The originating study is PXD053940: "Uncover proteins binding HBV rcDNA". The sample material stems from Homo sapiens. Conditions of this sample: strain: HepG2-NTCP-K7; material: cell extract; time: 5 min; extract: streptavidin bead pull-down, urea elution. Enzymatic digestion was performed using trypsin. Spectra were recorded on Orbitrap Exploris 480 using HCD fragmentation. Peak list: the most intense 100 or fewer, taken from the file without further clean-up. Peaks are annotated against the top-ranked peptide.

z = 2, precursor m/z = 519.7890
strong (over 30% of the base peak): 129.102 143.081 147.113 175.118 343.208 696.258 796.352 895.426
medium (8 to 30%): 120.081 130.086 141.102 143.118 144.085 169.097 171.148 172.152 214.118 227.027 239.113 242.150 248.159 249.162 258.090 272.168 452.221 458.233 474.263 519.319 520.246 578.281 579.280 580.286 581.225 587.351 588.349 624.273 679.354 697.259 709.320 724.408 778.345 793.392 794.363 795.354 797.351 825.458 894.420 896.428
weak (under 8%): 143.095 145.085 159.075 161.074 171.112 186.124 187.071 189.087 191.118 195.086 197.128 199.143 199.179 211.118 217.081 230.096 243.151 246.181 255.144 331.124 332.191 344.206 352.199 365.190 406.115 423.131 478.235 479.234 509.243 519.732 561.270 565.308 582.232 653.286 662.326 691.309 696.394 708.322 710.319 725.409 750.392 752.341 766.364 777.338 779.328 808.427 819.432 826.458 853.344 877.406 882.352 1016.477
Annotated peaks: 147.113 [y1 +K], 246.181 [y2 +V], 474.263 [y4 +NN], 587.351 [y5 +L], 724.408 [y6 +H], 825.458 [y7 +T], 214.118 [b2 +(+43.01)-AV], 452.221 [b4 +TH], 565.308 [b5 +L], 679.354 [b6 +N], 793.392 [b7 +N], 129.102 [y1-18], 130.086 [y1-17], 808.427 [y7-17], 662.326 [b6-17], 186.124 [a2], 352.199 [internal THL], 365.190 [internal HLN], 479.234 [internal HLNN], 725.409 [y6 iso1], 826.458 [y7 iso1]
Call: (+43.01)-AVTHLNNVK, 0.80
Measured neutral mass: 1037.563 Da